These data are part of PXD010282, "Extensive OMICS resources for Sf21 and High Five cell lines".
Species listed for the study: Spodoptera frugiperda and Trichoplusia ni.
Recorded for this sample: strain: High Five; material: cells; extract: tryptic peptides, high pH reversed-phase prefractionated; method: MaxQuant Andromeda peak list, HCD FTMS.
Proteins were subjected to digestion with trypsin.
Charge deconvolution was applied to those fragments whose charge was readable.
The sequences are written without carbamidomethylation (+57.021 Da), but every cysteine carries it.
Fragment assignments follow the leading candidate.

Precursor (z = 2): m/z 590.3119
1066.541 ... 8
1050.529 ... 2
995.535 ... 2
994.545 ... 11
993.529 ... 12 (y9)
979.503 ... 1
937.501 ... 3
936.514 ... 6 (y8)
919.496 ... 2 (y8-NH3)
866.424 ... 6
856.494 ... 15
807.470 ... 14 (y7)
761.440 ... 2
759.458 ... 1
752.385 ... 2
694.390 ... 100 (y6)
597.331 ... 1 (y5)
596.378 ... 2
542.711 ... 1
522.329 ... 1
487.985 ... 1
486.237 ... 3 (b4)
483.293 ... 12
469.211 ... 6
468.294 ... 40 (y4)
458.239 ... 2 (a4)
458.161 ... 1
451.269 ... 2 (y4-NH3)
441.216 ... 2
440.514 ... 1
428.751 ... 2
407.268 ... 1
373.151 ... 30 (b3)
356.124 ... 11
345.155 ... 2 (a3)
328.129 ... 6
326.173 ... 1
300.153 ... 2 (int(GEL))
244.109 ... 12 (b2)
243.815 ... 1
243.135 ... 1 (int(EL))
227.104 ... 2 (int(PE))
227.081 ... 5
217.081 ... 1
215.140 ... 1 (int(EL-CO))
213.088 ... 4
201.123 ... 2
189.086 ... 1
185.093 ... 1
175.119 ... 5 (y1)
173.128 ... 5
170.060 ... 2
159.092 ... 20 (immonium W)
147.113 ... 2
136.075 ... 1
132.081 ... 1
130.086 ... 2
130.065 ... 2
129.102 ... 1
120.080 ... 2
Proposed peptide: WGELPEPPVR (confidence 99%)
Modified residues: none
Formula: C55H82N14O15
Observed mass: 1178.609 Da
Order not shown by the fragments: P7-V9